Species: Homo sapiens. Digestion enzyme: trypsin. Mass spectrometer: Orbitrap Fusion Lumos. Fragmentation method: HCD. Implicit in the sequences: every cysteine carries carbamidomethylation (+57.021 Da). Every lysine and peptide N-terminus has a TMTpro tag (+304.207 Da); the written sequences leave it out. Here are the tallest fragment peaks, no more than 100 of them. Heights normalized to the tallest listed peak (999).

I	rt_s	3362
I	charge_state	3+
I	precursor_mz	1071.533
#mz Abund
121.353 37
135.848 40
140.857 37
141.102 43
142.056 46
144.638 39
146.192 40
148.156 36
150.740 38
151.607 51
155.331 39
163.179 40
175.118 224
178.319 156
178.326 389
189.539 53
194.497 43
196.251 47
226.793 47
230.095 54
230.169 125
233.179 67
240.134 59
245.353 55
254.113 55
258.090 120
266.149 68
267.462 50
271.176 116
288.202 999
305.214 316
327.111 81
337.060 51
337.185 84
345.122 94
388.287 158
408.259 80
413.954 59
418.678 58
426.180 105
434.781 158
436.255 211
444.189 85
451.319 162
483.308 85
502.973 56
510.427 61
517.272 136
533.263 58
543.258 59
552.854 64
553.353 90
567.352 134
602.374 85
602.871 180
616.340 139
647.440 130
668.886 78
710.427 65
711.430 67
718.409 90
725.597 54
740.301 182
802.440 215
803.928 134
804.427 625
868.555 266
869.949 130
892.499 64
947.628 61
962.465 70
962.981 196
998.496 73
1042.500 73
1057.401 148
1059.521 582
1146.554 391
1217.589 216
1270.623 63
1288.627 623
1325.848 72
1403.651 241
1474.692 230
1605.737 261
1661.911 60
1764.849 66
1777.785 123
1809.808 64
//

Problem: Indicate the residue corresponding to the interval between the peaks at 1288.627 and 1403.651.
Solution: A difference of 115.024 is observed; it matches aspartate (D), residue mass 115.027.

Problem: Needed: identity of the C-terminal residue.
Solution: R (arginine).

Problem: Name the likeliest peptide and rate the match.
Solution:
1) MKPPAACAGDMADAASPCSVVNDLR: 99%

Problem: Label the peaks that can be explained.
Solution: 175.118 -> y1, 288.202 -> y2, 517.272 -> y4, 616.340 -> y5, 802.440 -> y7, 962.465 -> y8, 1059.521 -> y9, 1146.554 -> y10, 1217.589 -> y11, 1288.627 -> y12, 1403.651 -> y13, 1474.692 -> y14, 1605.737 -> y15, 1777.785 -> y17, 436.255 -> b1, 868.555 -> b2, 434.781 -> b2++, 483.308 -> b3++, 567.352 -> b5++, 602.871 -> b6++, 718.409 -> b8++, 804.427 -> b10++, 869.949 -> b11++, 962.981 -> b13++, 998.496 -> b14++, 271.176 -> y2-NH3, 1042.500 -> y9-NH3, 1270.623 -> y12-H2O, 408.259 -> a1, 230.095 -> int(PC-CO), 240.134 -> int(PAA), 258.090 -> int(PC), 266.149 -> int(PPA), 327.111 -> int(SPC-H2O), 337.185 -> int(PPAA), 345.122 -> int(SPC), 444.189 -> int(PCSV), 543.258 -> int(PCSVV), 305.214 -> cleaved tag

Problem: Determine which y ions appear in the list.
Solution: y1, y2, y4, y5, y7, y8, y9, y10, y11, y12, y13, y14, y15 and y17.

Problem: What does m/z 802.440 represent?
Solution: Ion: y7. m/z: 802.440. Corresponds to the last 7 residues (SVVNDLR), charge 1+.